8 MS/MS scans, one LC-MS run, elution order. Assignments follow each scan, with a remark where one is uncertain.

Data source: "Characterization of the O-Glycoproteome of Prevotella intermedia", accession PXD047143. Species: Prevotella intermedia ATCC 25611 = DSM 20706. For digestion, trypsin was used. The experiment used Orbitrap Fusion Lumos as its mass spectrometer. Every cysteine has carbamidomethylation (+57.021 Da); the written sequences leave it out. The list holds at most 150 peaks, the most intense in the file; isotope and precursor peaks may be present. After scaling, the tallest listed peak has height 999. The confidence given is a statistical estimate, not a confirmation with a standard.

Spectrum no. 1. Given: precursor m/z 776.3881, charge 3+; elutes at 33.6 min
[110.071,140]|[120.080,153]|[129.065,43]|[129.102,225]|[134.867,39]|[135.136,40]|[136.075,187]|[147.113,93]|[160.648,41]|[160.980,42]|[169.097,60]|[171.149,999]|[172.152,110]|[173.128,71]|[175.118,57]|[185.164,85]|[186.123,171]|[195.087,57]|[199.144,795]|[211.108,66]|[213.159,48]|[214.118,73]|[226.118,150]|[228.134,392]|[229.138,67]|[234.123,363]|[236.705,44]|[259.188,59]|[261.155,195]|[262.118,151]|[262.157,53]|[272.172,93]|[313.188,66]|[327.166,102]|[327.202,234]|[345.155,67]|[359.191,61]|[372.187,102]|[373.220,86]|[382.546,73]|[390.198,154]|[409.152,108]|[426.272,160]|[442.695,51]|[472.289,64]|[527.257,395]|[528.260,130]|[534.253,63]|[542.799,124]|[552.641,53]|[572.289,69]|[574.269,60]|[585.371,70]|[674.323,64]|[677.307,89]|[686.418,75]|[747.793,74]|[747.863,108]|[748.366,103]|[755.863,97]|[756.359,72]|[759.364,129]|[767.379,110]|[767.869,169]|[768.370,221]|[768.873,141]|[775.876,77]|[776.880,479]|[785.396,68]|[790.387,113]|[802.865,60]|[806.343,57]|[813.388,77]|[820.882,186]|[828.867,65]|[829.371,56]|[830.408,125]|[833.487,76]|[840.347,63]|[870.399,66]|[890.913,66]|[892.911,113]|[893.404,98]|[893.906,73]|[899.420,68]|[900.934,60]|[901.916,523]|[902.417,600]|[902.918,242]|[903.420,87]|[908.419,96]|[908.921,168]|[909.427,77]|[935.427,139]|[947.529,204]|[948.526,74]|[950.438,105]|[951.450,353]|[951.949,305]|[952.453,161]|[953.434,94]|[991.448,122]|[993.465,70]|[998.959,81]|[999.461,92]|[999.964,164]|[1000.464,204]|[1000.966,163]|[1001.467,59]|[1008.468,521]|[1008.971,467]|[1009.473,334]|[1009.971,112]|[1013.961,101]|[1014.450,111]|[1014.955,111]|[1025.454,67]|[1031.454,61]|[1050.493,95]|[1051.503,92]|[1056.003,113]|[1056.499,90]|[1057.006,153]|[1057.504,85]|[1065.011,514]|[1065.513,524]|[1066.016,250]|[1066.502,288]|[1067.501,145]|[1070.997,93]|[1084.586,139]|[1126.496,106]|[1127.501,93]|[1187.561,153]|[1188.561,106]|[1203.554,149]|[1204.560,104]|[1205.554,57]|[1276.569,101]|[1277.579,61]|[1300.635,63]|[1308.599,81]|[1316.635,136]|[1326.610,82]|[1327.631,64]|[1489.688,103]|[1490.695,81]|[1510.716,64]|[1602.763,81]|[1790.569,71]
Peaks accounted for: y1 (147.113) | y2 (261.155) | y3 (390.198) | y4 (527.257) | y5 (674.323) | y7 (830.408) | y9 (1050.493) | y10 (1203.554) | y11 (1316.635) | y13 (1510.716) | y13^2+ (755.863) | y15^2+ (901.916) | y16^2+ (951.450) | y17^2+ (1008.468) | y18^2+ (1065.011) | b2 (199.144) | b4 (426.272) | y1-18 (129.102) | y3-18 (372.187) | y7-17 (813.388) | y15-18^2+ (892.911) | y17-17^2+ (999.964) | y18-18^2+ (1056.003) | a2 (171.149) | VI-28 internal (185.164) | NV-28 internal (186.123) | GH internal (195.087) | VI internal (213.159) | NV internal (214.118) | IN internal (228.134) | VIN internal (327.202) | immonium H (110.071) | immonium F (120.080) | immonium Y (136.075) | a2 isotope (172.152) | IN internal isotope (229.138) | y2 isotope (262.157) | y4 isotope (528.260) | y13^2+ isotope (756.359) | y15-18^2+ isotope (893.404) | y15-18^2+ 2nd isotope (893.906) | y15^2+ isotope (902.417) | y15^2+ 2nd isotope (902.918) | y15^2+ 3rd isotope (903.420) | y16^2+ isotope (951.949) | y16^2+ 2nd isotope (952.453) | y17-17^2+ isotope (1000.464) | y17-17^2+ 2nd isotope (1000.966) | y17-17^2+ 3rd isotope (1001.467) | y17^2+ isotope (1008.971) | y17^2+ 2nd isotope (1009.473) | y17^2+ 3rd isotope (1009.971) | y9 isotope (1051.503) | y18-18^2+ isotope (1056.499) | y18-18^2+ 2nd isotope (1057.006) | y18-18^2+ 3rd isotope (1057.504) | y18^2+ isotope (1065.513) | y18^2+ 2nd isotope (1066.016) | y10 isotope (1204.560) | y10 2nd isotope (1205.554)
Best match: VVINVYEGHLH(ox)GYGVFHENK 50% / VVINVYEGH(ox)LHGYGVFHENK 20%

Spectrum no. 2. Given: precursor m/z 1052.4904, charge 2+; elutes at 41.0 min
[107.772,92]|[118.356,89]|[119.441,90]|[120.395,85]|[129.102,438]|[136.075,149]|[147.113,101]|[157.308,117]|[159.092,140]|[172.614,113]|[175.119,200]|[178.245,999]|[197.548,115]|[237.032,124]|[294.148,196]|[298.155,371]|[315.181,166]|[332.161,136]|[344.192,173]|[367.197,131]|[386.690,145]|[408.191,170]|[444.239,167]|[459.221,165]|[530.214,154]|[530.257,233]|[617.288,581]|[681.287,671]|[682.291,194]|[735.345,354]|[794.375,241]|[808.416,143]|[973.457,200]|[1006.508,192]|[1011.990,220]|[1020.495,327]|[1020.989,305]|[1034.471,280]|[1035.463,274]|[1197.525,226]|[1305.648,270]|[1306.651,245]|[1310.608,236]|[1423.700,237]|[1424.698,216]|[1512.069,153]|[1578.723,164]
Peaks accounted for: y1 (147.113) | y2 (294.148) | y3 (408.191) | y6 (681.287) | y7 (794.375) | b2 (315.181) | b6 (735.345) | b10 (1034.471) | b11 (1197.525) | b12 (1310.608) | b13 (1423.700) | y1-18 (129.102) | y3-64 (344.192) | y4-64 (459.221) | y5-64 (530.257) | y6-64 (617.288) | y13-64 (1305.648) | b2-17 (298.155) | b3-18 (444.239) | parent-64^2+ (1020.495) | immonium Y (136.075) | immonium W (159.092) | y6 isotope (682.291) | parent-64^2+ isotope (1020.989) | y13-64 isotope (1306.651) | b13 isotope (1424.698)
Best match: KWFGTN(deam)GNGAYLISADNM(ox)K 95%
PTMs: deamidation on N6 and oxidation on M18

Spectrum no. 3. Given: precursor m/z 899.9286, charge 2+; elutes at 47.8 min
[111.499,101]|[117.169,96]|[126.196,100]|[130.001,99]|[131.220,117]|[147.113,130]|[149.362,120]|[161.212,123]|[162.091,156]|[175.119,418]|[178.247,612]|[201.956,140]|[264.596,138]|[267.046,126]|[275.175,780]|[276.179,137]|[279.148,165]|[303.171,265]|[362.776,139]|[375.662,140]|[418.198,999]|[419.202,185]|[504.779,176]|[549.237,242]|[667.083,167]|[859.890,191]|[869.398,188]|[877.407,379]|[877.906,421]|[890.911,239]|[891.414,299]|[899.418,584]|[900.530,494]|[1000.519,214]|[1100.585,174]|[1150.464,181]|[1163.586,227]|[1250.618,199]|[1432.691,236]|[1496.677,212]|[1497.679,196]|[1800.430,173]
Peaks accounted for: y1 (147.113) | y9 (1000.519) | y10 (1163.586) | y11 (1250.618) | y13 (1496.677) | b2 (303.171) | b3 (418.198) | b4 (549.237) | y13-64 (1432.691) | a2 (275.175) | parent-18^2+ (890.911) | parent-17^2+ (891.414) | a2 isotope (276.179) | b3 isotope (419.202) | y13 isotope (1497.679)
Best match: (+26)-LYDMSYSQLM(ox)GALHK 35%

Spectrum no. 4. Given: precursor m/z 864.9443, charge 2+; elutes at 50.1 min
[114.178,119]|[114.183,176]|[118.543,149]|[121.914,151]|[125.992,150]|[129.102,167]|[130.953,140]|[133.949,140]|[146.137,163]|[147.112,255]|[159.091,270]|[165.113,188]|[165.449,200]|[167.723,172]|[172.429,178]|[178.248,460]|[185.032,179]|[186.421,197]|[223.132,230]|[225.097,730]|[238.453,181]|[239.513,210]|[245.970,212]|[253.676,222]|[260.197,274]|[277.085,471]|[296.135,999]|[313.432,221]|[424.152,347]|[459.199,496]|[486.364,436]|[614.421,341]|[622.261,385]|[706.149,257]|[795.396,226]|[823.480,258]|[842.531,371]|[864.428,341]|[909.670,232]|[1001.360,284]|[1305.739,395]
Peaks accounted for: y1 (147.112) | y2 (260.197) | b2 (225.097) | b3 (296.135) | b4 (459.199) | b5 (622.261) | y1-18 (129.102)
Best match: SHAYYVM(ox)DIELKIK isolated at M+3 50%

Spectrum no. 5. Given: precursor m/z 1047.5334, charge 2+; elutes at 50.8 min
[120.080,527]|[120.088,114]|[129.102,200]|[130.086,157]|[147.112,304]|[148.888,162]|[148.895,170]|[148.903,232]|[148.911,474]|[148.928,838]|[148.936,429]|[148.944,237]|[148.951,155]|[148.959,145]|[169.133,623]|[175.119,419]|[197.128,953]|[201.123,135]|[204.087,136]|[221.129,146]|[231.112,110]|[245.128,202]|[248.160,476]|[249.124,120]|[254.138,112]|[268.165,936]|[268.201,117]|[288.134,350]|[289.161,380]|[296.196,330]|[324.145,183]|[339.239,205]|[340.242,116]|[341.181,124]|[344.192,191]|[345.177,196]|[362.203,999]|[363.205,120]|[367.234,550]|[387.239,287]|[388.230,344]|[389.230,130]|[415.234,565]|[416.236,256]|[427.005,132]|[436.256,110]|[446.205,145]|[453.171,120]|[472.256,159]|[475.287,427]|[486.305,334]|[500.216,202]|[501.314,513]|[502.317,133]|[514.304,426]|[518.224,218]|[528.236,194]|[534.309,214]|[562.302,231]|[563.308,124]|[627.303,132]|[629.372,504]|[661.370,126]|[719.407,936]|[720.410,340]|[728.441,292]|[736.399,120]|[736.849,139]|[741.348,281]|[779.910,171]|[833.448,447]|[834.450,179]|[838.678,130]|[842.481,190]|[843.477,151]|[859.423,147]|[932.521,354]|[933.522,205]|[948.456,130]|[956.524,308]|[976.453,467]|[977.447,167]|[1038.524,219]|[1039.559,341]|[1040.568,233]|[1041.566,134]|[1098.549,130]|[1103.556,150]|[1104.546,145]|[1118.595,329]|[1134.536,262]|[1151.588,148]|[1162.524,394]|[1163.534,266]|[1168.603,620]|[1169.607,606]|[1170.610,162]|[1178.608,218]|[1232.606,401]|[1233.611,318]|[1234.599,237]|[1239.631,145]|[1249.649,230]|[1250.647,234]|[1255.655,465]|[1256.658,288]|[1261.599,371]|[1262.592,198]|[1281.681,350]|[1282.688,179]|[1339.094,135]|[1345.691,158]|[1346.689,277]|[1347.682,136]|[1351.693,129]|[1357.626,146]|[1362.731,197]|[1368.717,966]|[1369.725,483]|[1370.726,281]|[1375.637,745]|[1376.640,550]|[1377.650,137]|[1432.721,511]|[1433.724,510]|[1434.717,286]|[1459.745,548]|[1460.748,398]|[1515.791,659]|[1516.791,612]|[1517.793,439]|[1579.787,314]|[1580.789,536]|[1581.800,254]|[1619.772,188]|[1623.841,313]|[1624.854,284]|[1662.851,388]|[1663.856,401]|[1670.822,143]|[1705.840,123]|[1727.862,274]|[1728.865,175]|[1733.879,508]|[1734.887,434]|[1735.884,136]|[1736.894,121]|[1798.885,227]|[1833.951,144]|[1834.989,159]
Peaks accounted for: none
Best match: none found

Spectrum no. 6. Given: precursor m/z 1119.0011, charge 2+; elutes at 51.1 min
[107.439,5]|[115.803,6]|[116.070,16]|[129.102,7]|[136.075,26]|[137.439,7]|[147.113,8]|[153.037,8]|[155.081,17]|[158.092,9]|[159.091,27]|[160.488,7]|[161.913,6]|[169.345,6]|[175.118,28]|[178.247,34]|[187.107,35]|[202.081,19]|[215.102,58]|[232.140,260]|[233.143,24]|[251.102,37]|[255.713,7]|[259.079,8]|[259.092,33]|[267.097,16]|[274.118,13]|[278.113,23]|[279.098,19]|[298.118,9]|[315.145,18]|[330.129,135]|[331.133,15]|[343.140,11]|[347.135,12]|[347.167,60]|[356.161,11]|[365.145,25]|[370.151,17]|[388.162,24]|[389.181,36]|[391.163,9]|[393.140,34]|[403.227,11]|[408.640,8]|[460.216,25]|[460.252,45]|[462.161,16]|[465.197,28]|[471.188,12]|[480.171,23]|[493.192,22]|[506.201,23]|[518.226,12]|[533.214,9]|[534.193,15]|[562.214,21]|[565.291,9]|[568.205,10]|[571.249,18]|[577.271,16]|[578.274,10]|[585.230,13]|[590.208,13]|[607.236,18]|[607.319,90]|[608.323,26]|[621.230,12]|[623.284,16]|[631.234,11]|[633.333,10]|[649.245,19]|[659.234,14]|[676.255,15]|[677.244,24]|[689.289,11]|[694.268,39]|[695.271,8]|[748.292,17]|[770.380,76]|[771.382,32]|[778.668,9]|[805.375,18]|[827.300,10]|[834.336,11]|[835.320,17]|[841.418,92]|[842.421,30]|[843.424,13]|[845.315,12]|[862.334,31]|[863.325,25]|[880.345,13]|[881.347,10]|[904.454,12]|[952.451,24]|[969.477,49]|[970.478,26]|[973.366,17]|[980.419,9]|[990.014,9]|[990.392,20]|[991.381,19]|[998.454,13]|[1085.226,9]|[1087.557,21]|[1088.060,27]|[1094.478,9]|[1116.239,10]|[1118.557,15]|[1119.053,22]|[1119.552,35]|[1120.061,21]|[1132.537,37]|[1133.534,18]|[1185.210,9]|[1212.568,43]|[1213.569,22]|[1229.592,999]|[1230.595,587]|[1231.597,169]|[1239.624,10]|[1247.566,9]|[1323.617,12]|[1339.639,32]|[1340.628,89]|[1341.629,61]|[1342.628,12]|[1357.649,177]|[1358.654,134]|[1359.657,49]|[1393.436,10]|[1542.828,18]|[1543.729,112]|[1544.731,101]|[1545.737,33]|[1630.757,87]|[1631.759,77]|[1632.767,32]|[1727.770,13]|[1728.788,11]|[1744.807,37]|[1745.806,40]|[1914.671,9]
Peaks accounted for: y1 (175.118) | y2 (232.140) | y3 (347.167) | y4 (460.252) | y5 (607.319) | y6 (770.380) | y7 (841.418) | y8 (969.477) | y9 (1132.537) | y10 (1229.592) | y11 (1357.649) | y12 (1543.729) | y13 (1630.757) | y14 (1744.807) | b2 (215.102) | b3 (330.129) | b4 (493.192) | b5 (607.236) | b6 (694.268) | b7 (880.345) | y1-17 (158.092) | y8-17 (952.451) | y10-17 (1212.568) | y11-18 (1339.639) | y11-17 (1340.628) | y14-17 (1727.770) | b5-17 (590.208) | b6-18 (676.255) | b6-17 (677.244) | b7-18 (862.334) | b7-17 (863.325) | b8-18 (990.392) | b8-17 (991.381) | a2 (187.107) | a4 (465.197) | NS internal (202.081) | DY-28 internal (251.102) | E(me)D internal (259.092) | SW internal (274.118) | YN internal (278.113) | DY internal (279.098) | WQ internal (315.145) | YNS-18 internal (347.135) | YNS internal (365.145) | NSW-18 internal (370.151) | NSW internal (388.162) | QPY internal (389.181) | DYN internal (393.140) | PYQA internal (460.216) | DYNS internal (480.171) | PYQAY internal (623.284) | immonium Y (136.075) | immonium W (159.091) | y2 isotope (233.143) | b3 isotope (331.133) | y5 isotope (608.323) | b6 isotope (695.271) | y6 isotope (771.382) | y7 isotope (842.421) | y7 2nd isotope (843.424) | b7 isotope (881.347) | y8 isotope (970.478) | y9 isotope (1133.534) | y10-17 isotope (1213.569) | y10 isotope (1230.595) | y10 2nd isotope (1231.597) | y11-17 isotope (1341.629) | y11-17 2nd isotope (1342.628) | y11 isotope (1358.654) | y11 2nd isotope (1359.657) | y12 isotope (1544.731) | y12 2nd isotope (1545.737) | y13 isotope (1631.759) | y13 2nd isotope (1632.767) | y14 isotope (1745.806)
Best match: AE(me)DYNSWQPYQAYFLDGR 85%
PTMs: methylation on E2

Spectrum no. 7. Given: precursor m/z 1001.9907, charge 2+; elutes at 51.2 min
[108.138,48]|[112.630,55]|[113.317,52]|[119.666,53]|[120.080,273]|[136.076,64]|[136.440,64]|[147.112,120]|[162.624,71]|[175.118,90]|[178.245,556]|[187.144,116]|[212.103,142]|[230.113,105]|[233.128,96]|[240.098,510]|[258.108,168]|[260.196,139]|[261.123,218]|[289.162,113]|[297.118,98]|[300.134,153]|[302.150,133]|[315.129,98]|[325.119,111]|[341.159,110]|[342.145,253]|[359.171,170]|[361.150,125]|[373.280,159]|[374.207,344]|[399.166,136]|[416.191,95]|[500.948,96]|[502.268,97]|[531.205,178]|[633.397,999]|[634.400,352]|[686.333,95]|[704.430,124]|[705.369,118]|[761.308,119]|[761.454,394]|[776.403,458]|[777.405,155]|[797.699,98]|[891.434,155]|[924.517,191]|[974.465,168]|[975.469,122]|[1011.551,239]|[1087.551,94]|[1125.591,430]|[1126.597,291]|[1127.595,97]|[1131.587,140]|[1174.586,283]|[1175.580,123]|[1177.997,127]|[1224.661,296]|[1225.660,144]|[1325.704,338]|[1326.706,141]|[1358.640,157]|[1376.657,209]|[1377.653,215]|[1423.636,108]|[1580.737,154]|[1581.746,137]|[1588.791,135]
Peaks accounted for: y1 (147.112) | y2 (260.196) | y3 (373.280) | y5 (633.397) | y6 (704.430) | y7 (761.454) | y8 (924.517) | y9 (1011.551) | y10 (1125.591) | y11 (1224.661) | y12 (1325.704) | b2 (258.108) | b3 (315.129) | b5 (531.205) | b2-18 (240.098) | b3-18 (297.118) | b7-18 (761.308) | a2 (230.113) | PY-28 internal (233.128) | PY internal (261.123) | PYI internal (374.207) | immonium F (120.080) | immonium Y (136.076) | y5 isotope (634.400) | y10 isotope (1126.597) | y10 2nd isotope (1127.595) | y11 isotope (1225.660) | y12 isotope (1326.706)
Best match: (ac)-NTGTDFTVNSYGAPYILK 90%
PTMs: acetylation on the N-terminus

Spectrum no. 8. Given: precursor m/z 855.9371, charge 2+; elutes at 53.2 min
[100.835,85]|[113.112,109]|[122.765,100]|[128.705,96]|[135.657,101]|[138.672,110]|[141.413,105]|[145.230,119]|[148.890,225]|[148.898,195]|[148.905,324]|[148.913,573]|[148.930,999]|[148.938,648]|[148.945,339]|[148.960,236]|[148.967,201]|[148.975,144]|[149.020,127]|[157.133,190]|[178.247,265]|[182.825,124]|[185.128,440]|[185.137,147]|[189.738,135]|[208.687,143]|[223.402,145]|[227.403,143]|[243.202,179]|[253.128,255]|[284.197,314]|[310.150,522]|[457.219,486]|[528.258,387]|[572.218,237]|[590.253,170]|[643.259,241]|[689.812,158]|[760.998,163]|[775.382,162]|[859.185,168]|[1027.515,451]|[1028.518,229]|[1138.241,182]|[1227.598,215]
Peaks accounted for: y2 (253.128) | y3 (310.150) | y4 (457.219) | y5 (528.258) | y10 (1027.515) | y12 (1227.598) | b2 (185.128) | b3 (284.197) | a2 (157.133) | y10 isotope (1028.518)
Best match: ALVEAAEGLTEVAFGPH 99%
PTMs: none; Cleavage: one end was not made by the enzyme